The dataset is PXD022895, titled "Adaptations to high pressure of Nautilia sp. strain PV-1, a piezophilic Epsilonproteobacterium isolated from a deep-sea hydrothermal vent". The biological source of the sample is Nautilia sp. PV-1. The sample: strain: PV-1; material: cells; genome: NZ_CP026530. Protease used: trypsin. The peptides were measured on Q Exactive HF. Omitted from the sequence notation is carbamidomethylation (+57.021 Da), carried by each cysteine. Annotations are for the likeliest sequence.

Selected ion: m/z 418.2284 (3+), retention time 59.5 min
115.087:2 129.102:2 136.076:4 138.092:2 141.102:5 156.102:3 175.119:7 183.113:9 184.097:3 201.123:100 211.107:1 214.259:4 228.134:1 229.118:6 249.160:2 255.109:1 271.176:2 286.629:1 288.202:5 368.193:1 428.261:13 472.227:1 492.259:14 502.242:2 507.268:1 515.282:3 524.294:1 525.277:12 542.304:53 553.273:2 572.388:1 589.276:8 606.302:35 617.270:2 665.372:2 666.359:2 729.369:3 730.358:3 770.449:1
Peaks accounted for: 175.119 (y1 +R); 572.388 (y5); 770.449 (y7-CH4SO); 115.087 (a2); 136.076 (imm Y)
Peptide: AAYIM[+15.9949]DGVLKR (prob. 0.60)
Measured neutral mass: 1251.663 Da